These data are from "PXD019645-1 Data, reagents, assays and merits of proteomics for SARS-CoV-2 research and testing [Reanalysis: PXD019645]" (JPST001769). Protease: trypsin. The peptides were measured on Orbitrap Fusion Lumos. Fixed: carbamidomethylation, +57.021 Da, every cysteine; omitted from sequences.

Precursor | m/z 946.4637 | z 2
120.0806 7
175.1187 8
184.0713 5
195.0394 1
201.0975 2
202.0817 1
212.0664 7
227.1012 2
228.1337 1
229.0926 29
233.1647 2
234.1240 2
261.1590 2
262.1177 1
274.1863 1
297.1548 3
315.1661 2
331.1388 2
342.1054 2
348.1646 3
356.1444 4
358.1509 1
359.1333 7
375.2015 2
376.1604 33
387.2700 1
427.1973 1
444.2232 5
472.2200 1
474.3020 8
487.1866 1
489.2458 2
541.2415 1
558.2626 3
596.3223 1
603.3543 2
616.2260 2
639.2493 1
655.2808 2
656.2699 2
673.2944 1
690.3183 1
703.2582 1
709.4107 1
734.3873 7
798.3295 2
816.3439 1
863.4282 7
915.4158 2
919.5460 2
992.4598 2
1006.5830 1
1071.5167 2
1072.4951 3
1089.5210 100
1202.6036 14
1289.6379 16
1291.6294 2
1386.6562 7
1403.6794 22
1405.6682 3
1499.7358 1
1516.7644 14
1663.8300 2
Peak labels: y1 +R = 175.1187, y2 +V = 274.1863, y3 +L = 387.2700, y4 +S = 474.3020, y6 +ME = 734.3873, y7 +E = 863.4282, y8 +E = 992.4598, y9 +P = 1089.5210, y10 +L = 1202.6036, y11 +S = 1289.6379, y12 +N = 1403.6794, y13 +L = 1516.7644, y14 +F = 1663.8300, b2 +NN = 229.0926, b3 +F = 376.1604, b4 +L = 489.2458, b6 +NS = 690.3183, y9-H2O = 1071.5167, y9-NH3 = 1072.4951, y12-NH3 = 1386.6562, y13-NH3 = 1499.7358, b2-NH3 = 212.0664, b3-H2O = 358.1509, b3-NH3 = 359.1333, b4-NH3 = 472.2200, b6-NH3 = 673.2944, a2 = 201.0975, a3 = 348.1646, int. NS-H2O = 184.0713, int. NS = 202.0817, int. PE = 227.1012, int. LN = 228.1337, int. FL-CO = 233.1647, int. NF-CO = 234.1240, int. FL = 261.1590, int. NF = 262.1177, int. LNS-H2O = 297.1548, int. LNS = 315.1661, int. PEE = 356.1444, int. NFL = 375.2015, int. PEEM = 487.1866, int. PEEME = 616.2260, int. PEEMES = 703.2582, imm(F) = 120.0806
Leading candidate: NNFLNSLPEEMESLVR (confidence 99%)
Monoisotopic mass: 1890.9146 Da | Precursor mass error: -0.9 ppm | Matched intensity: 90% | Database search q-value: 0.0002